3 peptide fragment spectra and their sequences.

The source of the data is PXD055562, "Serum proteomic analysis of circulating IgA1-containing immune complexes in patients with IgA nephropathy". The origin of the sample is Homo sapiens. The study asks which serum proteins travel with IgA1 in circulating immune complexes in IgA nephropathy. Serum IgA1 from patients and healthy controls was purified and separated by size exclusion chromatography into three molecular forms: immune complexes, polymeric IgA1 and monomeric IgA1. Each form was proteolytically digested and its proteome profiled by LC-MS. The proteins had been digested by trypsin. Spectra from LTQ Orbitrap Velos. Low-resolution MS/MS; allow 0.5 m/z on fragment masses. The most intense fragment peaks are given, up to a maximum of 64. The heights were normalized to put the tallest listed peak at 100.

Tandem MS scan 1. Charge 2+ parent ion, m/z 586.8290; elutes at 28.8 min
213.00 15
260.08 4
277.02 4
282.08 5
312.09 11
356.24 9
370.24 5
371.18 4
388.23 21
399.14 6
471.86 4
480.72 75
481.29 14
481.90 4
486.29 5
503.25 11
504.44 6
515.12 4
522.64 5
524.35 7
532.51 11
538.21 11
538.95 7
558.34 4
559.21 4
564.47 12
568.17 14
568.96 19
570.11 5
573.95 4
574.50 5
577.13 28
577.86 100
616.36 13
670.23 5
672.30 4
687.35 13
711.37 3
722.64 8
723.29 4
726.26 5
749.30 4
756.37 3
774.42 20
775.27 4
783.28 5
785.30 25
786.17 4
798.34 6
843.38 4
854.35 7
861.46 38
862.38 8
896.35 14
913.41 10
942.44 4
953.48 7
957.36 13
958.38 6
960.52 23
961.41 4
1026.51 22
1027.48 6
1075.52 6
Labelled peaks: 213.00 is b2; 260.08 is y2; 312.09 is b3; 370.24 is y3-18; 388.23 is y3; 399.14 is b4; 480.72 is y9^2+; 503.25 is y4; 538.21 is y10^2+; 577.86 is precursor-18^2+; 616.36 is y5; 670.23 is b7; 687.35 is y6; 756.37 is y7-18; 774.42 is y7; 775.27 is y7 iso1; 785.30 is b8; 786.17 is b8 iso1; 843.38 is y8-18; 861.46 is y8; 862.38 is y8 iso1; 896.35 is b9-17; 913.41 is b9; 942.44 is y9-18; 960.52 is y9; 961.41 is y9 iso1; 1026.51 is b10; 1027.48 is b10 iso1; 1075.52 is y10
First choice: PDVSSALDKLK
Certainty: confident

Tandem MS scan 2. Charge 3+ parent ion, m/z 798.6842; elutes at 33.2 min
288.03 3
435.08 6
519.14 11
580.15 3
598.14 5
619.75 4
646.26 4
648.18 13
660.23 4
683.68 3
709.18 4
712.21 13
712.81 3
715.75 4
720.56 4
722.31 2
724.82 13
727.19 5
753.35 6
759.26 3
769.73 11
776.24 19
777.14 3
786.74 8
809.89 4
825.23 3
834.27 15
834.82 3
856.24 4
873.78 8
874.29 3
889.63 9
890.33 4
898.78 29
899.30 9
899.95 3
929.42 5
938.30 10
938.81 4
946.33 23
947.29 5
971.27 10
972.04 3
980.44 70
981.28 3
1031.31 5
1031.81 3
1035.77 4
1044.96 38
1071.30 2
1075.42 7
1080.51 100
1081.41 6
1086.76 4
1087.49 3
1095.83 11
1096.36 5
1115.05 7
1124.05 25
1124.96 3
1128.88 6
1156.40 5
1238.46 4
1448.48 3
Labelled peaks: 288.03 is b3-18; 435.08 is b4; 519.14 is y4; 580.15 is b5-18; 598.14 is b5; 619.75 is y10^2+; 648.18 is y5; 660.23 is b11^2+; 683.68 is y11^2+; 709.18 is b6-18; 712.21 is y12^2+; 724.82 is b12^2+; 727.19 is b6; 753.35 is b13^2+; 759.26 is y6-17; 769.73 is y13^2+; 776.24 is y6; 777.14 is y6 iso1; 809.89 is b14^2+; 834.27 is y14^2+; 856.24 is b7; 873.78 is b15^2+; 898.78 is y15^2+; 938.30 is b16^2+; 946.33 is y8; 947.29 is y8 iso1; 971.27 is b8; 980.44 is y16^2+; 1031.31 is b17^2+; 1044.96 is y17^2+; 1075.42 is y9; 1080.51 is y18^2+; 1095.83 is b18^2+; 1124.05 is y19^2+; 1156.40 is b10; 1238.46 is y10; 1448.48 is b12
First choice: FSAEYEEDGKYEGLQEWEGK
Certainty: confident

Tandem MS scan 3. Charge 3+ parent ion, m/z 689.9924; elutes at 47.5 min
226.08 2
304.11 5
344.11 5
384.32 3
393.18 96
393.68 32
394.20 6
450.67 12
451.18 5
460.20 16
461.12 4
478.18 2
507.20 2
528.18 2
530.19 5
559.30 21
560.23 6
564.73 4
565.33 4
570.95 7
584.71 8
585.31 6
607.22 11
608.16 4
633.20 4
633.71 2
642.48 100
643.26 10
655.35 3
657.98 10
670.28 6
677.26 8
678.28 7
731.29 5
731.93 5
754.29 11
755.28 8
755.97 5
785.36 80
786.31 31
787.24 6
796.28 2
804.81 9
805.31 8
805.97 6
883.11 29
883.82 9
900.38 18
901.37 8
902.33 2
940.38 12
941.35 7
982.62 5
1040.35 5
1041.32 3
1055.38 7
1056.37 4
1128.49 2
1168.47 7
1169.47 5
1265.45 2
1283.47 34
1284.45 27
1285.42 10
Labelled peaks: 226.08 is b2-18; 304.11 is y3; 393.18 is y7^2+; 450.67 is y8^2+; 460.20 is y4; 478.18 is b4; 528.18 is b8^2+; 559.30 is y5; 560.23 is y5 iso1; 564.73 is y10^2+; 584.71 is b9^2+; 607.22 is b5; 608.16 is b5 iso1; 633.20 is b10-18^2+; 642.48 is b10^2+; 657.98 is y11^2+; 670.28 is y6-18; 731.29 is y12^2+; 754.29 is b6; 785.36 is y7; 786.31 is y7 iso1; 804.81 is b13^2+; 883.11 is b14^2+; 900.38 is y8; 901.37 is y8 iso1; 940.38 is b7; 941.35 is b7 iso1; 1055.38 is b8; 1056.37 is b8 iso1; 1128.49 is y10; 1168.47 is b9; 1169.47 is b9 iso1; 1265.45 is b10-18; 1283.47 is b10; 1284.45 is b10 iso1
First choice: DKFSEFWDLDPEVRPTS
Certainty: confident